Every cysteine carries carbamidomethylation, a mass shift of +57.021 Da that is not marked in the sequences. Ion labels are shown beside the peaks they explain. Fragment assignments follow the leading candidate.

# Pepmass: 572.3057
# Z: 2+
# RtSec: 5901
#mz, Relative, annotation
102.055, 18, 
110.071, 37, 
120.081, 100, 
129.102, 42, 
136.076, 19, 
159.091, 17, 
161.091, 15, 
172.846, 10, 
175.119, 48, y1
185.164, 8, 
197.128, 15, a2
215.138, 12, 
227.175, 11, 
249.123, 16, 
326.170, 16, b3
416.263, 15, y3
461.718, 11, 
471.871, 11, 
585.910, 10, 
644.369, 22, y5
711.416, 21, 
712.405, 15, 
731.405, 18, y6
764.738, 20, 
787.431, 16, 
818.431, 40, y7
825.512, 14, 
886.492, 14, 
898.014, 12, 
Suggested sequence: [Gln->pyro-Glu]-QLTSSDLLQR
ID confidence: almost certain
Lower-ranked matches: n/a
Elemental formula: C48H82N14O18 | Explained intensity: 28% | Backbone bonds with an ion: 5 of 9 | Taxon: Mus musculus | Order not fixed by the main ion series: Q1-T3, D6-L7, L8-Q9

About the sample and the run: The sample was taken from Mus musculus. The sample: strain: E14 embryonic stem cells; material: nuclear extract; genotype: endogenous N-terminal FLAG-HA-tagged Kat6b; treatment: FLAG affinity purification, bait KAT6B; extract: anti-FLAG pull-down eluate, in-gel trypsin digest. Digestion: trypsin. The instrument was Orbitrap Fusion Lumos, and the fragmentation method was HCD.